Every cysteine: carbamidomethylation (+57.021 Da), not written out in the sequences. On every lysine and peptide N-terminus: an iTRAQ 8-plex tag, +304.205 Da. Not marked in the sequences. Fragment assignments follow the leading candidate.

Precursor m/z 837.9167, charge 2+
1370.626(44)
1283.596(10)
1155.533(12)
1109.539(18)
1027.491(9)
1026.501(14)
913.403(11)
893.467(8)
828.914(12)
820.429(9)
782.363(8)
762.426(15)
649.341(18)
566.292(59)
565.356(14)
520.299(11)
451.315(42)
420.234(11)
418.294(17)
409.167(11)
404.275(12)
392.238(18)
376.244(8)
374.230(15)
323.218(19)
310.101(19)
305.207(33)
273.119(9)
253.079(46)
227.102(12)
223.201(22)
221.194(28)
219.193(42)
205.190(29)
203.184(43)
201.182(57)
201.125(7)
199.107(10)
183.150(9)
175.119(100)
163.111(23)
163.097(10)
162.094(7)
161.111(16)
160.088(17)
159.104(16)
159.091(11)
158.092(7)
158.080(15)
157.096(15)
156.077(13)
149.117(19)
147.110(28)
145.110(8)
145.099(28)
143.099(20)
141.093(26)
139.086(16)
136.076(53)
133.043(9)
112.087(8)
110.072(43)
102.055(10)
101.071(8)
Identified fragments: 175.12 y1 +R, 566.29 y4 +YLD, 782.36 y6 +TD, 913.40 y7 +M, 1155.53 y9 +EL, 1283.60 y10 +Q, 392.24 b1 +S, 520.30 b2 +Q, 649.34 b3 +E, 762.43 b4 +L, 893.47 b5 +M, 1109.54 b7 +TD, 158.09 y1-17, 273.12 y2-17, 828.91 p-18^2, 101.07 imm(Q), 102.06 imm(E), 112.09 imm(R-17), 136.08 imm(Y)
Putative peptide: SQELMTDYLDR
Certainty: 99%
Other contenders: nothing close
PTMs: only the fixed ones
Formula: C64[13C]7H115N18[15N]O25S
Calculated mass: 1673.8237 Da
Error: -2.9 ppm
Share of listed intensity explained: 30%
Backbone bonds with an ion: 7 of 10
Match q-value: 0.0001
Cleavage: one end was not made by the enzyme

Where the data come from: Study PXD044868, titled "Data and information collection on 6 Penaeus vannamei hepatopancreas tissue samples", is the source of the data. Sample origin: Penaeus vannamei. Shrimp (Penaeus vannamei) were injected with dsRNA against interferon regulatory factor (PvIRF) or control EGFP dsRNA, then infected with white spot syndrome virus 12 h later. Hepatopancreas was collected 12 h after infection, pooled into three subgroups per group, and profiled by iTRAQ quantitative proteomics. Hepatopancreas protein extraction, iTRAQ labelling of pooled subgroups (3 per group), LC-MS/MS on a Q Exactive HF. Recorded for this sample: material: hepatopancreas; treatment: white spot syndrome virus infection; time: 12 h post infection. Digested with trypsin. Which instrument? Q Exactive HF.